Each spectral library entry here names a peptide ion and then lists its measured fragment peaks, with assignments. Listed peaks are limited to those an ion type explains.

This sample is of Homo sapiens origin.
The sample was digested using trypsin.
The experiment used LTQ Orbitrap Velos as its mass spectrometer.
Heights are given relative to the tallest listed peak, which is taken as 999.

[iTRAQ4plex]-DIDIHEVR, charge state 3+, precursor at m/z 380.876
110.071	782 [H immonium]
112.087	29 [R-NH3 immonium]
145.107	108 [cleaved tag]
158.092	80 [y1-NH3]
175.119	267 [y1]
201.123	70 [internal ID-CO]
223.156	35 [internal IH-CO]
229.118	22 [internal ID]
239.115	21 [internal HE-CO]
249.099	25 [internal HE-H2O]
251.151	97 [internal IH]
257.161	23 [y2-NH3]
260.137	265 [b1]
267.109	60 [internal HE]
270.648	874 [y4²⁺]
274.188	410 [y2]
327.191	108 [y5²⁺]
345.226	52 [a2]
369.700	25 [b5²⁺]
373.221	148 [b2]
385.220	72 [y3-H2O]
403.230	469 [y3]
488.248	999 [b3]
540.289	329 [y4]
573.335	29 [a4]
601.331	108 [b4]
Assignment confidence: very strong

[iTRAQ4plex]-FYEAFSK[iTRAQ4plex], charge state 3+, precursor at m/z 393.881
102.055	50 [E immonium]
120.081	999 [F immonium]
136.076	47 [Y immonium]
145.107	162 [cleaved tag]
189.628	24 [y2²⁺]
264.183	51 [a1]
291.215	478 [y1]
292.178	251 [b1]
360.237	78 [y2-H2O]
378.247	957 [y2]
427.250	29 [a2]
455.241	181 [b2]
507.305	94 [y3-H2O]
525.316	153 [y3]
556.289	99 [a3]
584.285	530 [b3]
596.355	24 [y4]
637.310	27 [b4-H2O]
655.322	205 [b4]
Assignment confidence: very strong

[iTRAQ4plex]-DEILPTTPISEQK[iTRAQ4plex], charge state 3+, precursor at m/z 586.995
145.108	203 [cleaved tag]
183.149	384 [internal LP-CO]
211.144	117 [internal LP]
260.135	114 [b1]
274.188	44 [y1-NH3]
291.215	569 [y1]
292.224	54 [y1 isotope]
298.178	43 [internal PIS]
389.178	278 [b2]
402.247	162 [y2-NH3]
403.245	42 [y2-NH3 isotope]
419.274	146 [y2]
423.247	212 [y6²⁺]
474.270	180 [a3]
502.264	800 [b3]
503.260	124 [b3 isotope]
530.309	72 [y3-H2O]
548.316	101 [y3]
615.347	999 [b4]
617.343	65 [y4-H2O]
635.350	822 [y4]
748.425	147 [y5]
795.437	113 [b6-H2O]
845.484	287 [y6]
Assignment confidence: very strong

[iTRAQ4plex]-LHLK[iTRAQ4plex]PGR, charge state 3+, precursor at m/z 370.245
110.071	359 [H immonium]
145.107	479 [cleaved tag]
158.093	112 [y1-NH3]
175.119	531 [y1]
230.199	69 [a1]
232.141	193 [y2]
258.194	91 [b1]
301.200	370 [y4²⁺]
312.167	102 [y3-NH3]
329.194	393 [y3]
357.742	365 [y5²⁺]
390.775	190 [b4²⁺]
395.254	74 [b2]
426.271	999 [y6²⁺]
601.392	247 [y4]
714.476	366 [y5]
Assignment confidence: very strong

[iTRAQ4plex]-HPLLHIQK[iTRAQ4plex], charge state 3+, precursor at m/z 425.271
110.072	999 [H immonium]
145.108	336 [cleaved tag]
183.150	187 [internal PL-CO]
211.145	244 [internal PL]
223.156	184 [internal LH-CO]
251.151	219 [internal LH]
254.174	65 [a1]
282.170	233 [b1]
291.216	565 [y1]
335.214	209 [y4²⁺]
364.235	58 [internal LLH]
371.729	110 [b5²⁺]
401.265	281 [y2-H2O]
402.247	549 [y2-NH3]
419.275	447 [y2]
448.299	65 [y6²⁺]
461.286	119 [internal PLLH]
464.313	57 [a3]
492.307	399 [b3]
496.824	338 [y7²⁺]
532.360	756 [y3]
577.397	91 [a4]
605.392	425 [b4]
669.419	328 [y4]
782.505	174 [y5]
Assignment confidence: very strong